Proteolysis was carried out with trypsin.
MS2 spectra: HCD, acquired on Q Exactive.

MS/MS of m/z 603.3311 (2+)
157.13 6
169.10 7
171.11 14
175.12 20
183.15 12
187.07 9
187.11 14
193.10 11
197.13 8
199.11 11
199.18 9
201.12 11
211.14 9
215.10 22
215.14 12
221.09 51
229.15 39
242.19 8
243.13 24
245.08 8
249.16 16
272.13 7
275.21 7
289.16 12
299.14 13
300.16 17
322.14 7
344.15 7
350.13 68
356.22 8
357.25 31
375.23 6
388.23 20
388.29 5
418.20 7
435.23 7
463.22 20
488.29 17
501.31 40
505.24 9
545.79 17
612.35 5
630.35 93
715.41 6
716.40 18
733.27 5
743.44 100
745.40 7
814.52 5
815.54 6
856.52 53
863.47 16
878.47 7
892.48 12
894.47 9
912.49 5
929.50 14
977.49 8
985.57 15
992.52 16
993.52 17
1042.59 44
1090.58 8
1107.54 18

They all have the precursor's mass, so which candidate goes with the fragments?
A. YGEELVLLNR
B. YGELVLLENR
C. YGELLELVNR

Pick C, YGELLELVNR.

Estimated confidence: very strong
Ion assignments: 175.12 is y1; 187.07 is int GE; 193.10 is a2; 215.14 is int EL-28; 221.09 is b2; 243.13 is int EL; 272.13 is y2-17; 289.16 is y2; 300.16 is int GEL; 322.14 is a3; 350.13 is b3; 356.22 is int ELL; 388.23 is y3; 435.23 is a4; 463.22 is b4; 501.31 is y4; 612.35 is y5-18; 630.35 is y5; 743.44 is y6; 856.52 is y7; 985.57 is y8; 1042.59 is y9